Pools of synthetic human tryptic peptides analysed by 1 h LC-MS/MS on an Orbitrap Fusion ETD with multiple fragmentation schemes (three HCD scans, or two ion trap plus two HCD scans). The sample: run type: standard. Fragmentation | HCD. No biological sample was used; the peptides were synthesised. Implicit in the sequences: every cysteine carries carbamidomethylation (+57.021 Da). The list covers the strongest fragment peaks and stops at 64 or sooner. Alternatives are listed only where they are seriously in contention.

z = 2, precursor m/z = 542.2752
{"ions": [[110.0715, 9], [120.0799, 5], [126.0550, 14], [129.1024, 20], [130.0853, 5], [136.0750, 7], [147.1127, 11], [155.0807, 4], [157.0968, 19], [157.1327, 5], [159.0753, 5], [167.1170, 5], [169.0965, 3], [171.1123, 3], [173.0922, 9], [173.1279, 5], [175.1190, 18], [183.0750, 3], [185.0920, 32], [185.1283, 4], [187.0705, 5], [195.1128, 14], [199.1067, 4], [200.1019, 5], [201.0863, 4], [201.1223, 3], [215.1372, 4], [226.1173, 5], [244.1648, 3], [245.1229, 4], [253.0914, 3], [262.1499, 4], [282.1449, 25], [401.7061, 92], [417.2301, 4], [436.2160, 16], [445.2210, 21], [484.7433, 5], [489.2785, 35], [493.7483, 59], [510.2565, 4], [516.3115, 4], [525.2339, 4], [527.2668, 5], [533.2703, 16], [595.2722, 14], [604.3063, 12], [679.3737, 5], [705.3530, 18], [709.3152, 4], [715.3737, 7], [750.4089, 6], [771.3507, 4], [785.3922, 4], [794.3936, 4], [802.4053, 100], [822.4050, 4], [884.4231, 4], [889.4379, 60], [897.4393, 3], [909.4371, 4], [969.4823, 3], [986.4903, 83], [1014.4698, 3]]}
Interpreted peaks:
| m/z | ion |
|---|---|
| 175.1190 | y1 |
| 262.1499 | y2 |
| 489.2785 | y4 |
| 604.3063 | y5 |
| 705.3530 | y6 |
| 802.4053 | y7 |
| 401.7061 | y7++ |
| 889.4379 | y8 |
| 445.2210 | y8++ |
| 986.4903 | y9 |
| 493.7483 | y9++ |
| 195.1128 | b2 |
| 282.1449 | b3 |
| 595.2722 | b6 |
| 709.3152 | b7 |
| 822.4050 | b8 |
| 909.4371 | b9 |
| 245.1229 | y2-NH3 |
| 436.2160 | y8-H2O++ |
| 484.7433 | y9-H2O++ |
| 167.1170 | a2 |
| 533.2703 | parent-H2O++ |
| 157.0968 | internal PS-CO |
| 171.1123 | internal PT-CO |
| 173.1279 | internal IS-CO |
| 185.0920 | internal PS |
| 199.1067 | internal PT |
| 201.1223 | internal IS |
First choice: PPSPTDNISR (0.99)
Modifications: none; Calculated mass: 1082.5356 Da; Matched intensity: 77%; Backbone bonds with an ion: 9 of 9; Neutral mass: 1082.536 Da